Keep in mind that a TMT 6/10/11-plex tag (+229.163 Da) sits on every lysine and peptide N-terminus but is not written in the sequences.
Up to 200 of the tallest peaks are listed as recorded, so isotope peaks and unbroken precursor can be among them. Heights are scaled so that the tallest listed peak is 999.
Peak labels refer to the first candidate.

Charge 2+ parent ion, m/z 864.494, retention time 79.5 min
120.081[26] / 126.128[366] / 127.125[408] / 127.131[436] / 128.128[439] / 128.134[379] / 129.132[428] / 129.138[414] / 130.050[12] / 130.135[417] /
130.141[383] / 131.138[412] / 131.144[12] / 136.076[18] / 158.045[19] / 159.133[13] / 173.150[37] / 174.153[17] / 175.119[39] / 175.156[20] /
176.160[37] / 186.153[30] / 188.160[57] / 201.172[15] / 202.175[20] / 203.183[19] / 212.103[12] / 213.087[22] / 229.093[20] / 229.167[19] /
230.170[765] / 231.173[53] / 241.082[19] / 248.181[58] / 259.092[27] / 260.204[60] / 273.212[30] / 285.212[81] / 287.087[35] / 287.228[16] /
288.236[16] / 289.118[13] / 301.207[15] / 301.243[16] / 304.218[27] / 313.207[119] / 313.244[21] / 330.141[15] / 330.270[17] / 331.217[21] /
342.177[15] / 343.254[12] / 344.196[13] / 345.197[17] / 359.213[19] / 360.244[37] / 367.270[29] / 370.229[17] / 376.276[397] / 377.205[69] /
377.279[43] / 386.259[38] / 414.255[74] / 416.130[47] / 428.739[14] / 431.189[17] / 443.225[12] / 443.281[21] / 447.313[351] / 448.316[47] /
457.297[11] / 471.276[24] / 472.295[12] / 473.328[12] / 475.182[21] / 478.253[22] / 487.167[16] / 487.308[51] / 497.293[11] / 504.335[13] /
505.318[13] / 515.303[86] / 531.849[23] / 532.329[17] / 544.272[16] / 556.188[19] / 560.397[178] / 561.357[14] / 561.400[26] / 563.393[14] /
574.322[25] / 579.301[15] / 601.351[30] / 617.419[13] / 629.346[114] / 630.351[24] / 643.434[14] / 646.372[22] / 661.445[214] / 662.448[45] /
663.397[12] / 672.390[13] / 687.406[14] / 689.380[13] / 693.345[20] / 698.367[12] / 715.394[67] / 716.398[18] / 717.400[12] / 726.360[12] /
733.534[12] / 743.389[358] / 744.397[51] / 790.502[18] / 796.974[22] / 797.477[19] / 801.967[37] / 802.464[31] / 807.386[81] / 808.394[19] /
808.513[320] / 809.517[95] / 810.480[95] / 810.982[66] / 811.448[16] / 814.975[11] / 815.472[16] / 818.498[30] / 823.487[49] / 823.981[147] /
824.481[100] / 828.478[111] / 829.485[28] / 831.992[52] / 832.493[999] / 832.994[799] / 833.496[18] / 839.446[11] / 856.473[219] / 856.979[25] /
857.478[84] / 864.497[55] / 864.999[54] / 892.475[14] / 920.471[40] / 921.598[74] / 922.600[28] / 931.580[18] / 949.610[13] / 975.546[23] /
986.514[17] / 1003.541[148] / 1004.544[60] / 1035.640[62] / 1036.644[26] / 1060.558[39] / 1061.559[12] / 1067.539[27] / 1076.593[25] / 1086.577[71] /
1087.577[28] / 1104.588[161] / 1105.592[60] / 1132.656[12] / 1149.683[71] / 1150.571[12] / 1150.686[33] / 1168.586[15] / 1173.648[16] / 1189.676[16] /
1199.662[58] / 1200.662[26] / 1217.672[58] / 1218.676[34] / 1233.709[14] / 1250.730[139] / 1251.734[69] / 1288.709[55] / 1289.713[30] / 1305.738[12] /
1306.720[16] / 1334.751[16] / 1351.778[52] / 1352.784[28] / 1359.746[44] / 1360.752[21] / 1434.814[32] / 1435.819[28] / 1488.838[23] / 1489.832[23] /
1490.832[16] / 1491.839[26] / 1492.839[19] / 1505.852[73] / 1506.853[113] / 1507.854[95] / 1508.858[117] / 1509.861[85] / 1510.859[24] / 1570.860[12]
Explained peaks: {"120.081": "imm. F", "126.128": "reporter", "127.125": "reporter", "127.131": "reporter", "128.128": "reporter", "128.134": "reporter", "129.132": "reporter", "129.138": "reporter", "130.135": "reporter", "130.141": "reporter", "131.138": "reporter", "131.144": "reporter", "230.170": "whole tag", "231.173": "whole tag 13C", "330.141": "TNN internal", "342.177": "NNI internal", "376.276": "y1", "377.205": "b1", "377.279": "y1 13C", "414.255": "b2-64", "431.189": "TTNN internal", "443.225": "TNNI internal", "447.313": "y2", "448.316": "y2 13C", "478.253": "b2", "515.303": "b3-64", "560.397": "y3", "561.400": "y3 13C", "579.301": "b3", "629.346": "b4-64", "630.351": "b4-64 13C", "643.434": "y4-18", "661.445": "y4", "662.448": "y4 13C", "693.345": "b4", "743.389": "b5-64", "744.397": "b5-64 13C", "790.502": "y5-18", "807.386": "b5", "808.394": "b5 13C", "808.513": "y5", "809.517": "y5 13C", "832.493": "precursor-64^2", "832.994": "precursor-64^2 13C", "833.496": "precursor-64^2 13C2", "856.473": "b6-64", "857.478": "b6-64 13C", "864.497": "precursor^2", "864.999": "precursor^2 13C", "892.475": "a6", "920.471": "b6", "921.598": "y6", "922.600": "y6 13C", "1003.541": "b7-64", "1004.544": "b7-64 13C", "1035.640": "y7", "1036.644": "y7 13C", "1067.539": "b7", "1104.588": "b8-64", "1105.592": "b8-64 13C", "1132.656": "y8-17", "1149.683": "y8", "1150.571": "b8-18", "1150.686": "y8 13C", "1168.586": "b8", "1217.672": "b9-64", "1218.676": "b9-64 13C", "1233.709": "y9-17", "1250.730": "y9", "1251.734": "y9 13C", "1288.709": "b10-64", "1289.713": "b10-64 13C", "1334.751": "y10-17", "1351.778": "y10", "1352.784": "y10 13C"}
Top hit: M[Oxidation]TTNNIFTIAK (99%)
Modifications: oxidation on M1
Formula: C71[13C]8H132N16[15N]2O22S
Monoisotopic mass: 1726.9693 Da
Share of listed intensity explained: 74%
Protein: AP complex subunit beta (AP-1-2beta, Q24253)

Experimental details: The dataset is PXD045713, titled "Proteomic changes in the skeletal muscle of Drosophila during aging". The sample was obtained from Drosophila melanogaster. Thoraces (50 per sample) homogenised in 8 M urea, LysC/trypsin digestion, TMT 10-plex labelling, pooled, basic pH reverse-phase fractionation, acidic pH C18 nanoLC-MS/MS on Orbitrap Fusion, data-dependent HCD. Recorded for this sample: run type: fraction series; strain: w1118; material: thorax (skeletal muscle), male; mixed conditions: age 1 week and 8 weeks; fraction: 13. Enzymatic digestion was performed using trypsin. Spectra from Orbitrap Fusion, fragmentation method HCD.